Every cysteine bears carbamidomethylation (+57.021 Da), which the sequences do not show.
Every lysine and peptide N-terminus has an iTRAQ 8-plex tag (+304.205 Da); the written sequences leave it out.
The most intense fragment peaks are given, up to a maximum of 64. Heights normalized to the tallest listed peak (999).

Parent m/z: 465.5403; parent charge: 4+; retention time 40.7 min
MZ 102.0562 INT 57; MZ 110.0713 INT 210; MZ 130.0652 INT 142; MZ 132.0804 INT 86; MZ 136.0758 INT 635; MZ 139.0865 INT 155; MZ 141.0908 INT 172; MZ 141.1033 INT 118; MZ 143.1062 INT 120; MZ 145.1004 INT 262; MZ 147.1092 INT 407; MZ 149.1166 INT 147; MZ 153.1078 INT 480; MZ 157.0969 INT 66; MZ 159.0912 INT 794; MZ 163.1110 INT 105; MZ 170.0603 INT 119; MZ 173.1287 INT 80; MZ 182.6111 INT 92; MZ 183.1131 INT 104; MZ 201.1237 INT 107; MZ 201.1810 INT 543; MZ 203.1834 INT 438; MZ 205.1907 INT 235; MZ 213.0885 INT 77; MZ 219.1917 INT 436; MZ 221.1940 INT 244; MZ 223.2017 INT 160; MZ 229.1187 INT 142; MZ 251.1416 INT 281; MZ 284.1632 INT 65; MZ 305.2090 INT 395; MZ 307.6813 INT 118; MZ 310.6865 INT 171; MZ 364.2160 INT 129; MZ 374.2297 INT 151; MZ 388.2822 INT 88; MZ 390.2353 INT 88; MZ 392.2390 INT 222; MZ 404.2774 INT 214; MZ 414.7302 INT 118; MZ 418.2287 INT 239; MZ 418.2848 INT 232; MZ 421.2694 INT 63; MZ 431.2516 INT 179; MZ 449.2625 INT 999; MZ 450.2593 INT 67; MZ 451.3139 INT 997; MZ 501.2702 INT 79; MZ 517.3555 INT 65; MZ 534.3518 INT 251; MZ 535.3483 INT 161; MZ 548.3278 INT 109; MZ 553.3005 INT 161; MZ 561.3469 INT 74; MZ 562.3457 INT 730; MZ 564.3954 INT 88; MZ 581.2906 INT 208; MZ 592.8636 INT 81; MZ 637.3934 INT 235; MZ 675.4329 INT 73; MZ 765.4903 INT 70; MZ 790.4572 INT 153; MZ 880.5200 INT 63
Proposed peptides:
* SGLLDKWK | 99%
Mods: only the fixed ones | Cleavages seen: 7 of 7 | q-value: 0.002 | Order not shown by the fragments: none
Fragment assignments:
imm(W): 159.0912
intact tag: 305.2090
y2-NH3 2+: 310.6865
b1: 392.2390
a2: 421.2694
b2-H2O: 431.2516
b2: 449.2625
y1: 451.3139
a3: 534.3518
y3 2+: 535.3483
b3: 562.3457
y4 2+: 592.8636
y2: 637.3934
b4: 675.4329
b5: 790.4572

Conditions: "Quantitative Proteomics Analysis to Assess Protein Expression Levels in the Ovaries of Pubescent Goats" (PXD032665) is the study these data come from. Sample origin: Capra hircus. Digest: trypsin. Instrument of acquisition: Q Exactive HF.